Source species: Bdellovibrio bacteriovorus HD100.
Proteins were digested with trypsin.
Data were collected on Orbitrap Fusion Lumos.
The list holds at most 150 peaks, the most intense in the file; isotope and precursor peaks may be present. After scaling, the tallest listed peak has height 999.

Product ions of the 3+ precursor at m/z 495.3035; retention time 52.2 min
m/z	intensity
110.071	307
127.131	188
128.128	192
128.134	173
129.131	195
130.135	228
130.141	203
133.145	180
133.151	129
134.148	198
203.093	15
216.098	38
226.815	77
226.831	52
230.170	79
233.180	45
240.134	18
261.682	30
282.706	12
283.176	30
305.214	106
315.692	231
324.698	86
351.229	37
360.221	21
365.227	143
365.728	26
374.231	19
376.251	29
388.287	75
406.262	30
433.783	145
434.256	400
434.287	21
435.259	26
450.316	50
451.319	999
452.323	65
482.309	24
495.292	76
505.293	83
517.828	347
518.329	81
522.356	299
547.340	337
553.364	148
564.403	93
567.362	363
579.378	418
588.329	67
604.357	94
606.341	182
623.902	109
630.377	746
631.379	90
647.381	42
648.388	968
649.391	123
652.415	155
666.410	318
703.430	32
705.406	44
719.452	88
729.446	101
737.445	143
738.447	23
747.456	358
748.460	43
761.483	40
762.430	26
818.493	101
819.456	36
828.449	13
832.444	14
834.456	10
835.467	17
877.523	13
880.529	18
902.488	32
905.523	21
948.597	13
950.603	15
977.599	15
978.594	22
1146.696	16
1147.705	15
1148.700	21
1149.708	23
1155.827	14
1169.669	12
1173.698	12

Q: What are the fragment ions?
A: 451.319 (y1), 522.356 (y2), 261.682 (y2 2+), 579.378 (y3), 666.410 (y4), 737.445 (y5), 434.256 (b1), 547.340 (b2), 648.388 (b3), 747.456 (b4), 818.493 (b5), 905.523 (b6), 360.221 (y5-H2O 2+), 630.377 (b3-H2O), 729.446 (b4-H2O), 406.262 (a1), 216.098 (internal ASG), 305.214 (cleaved tag), 127.131 (reporter), 128.128 (reporter), 128.134 (reporter), 129.131 (reporter), 130.135 (reporter), 130.141 (reporter), 133.145 (reporter), 133.151 (reporter), 134.148 (reporter), 435.259 (b1 iso1), 452.323 (y1 iso1), 631.379 (b3-H2O iso1), 649.391 (b3 iso1), 738.447 (y5 iso1), 748.460 (b4 iso1)

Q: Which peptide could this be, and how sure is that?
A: {"[TMTpro]-EITVASGAK[TMTpro]": "high"}

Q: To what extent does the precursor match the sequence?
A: Calculation gives m/z 495.3040, hence an error of -1.1 ppm.

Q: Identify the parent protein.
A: Aspartate aminotransferase (aspC, Q6MQ59), residues 93 to 101.

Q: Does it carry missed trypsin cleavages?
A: Missed cleavages: none.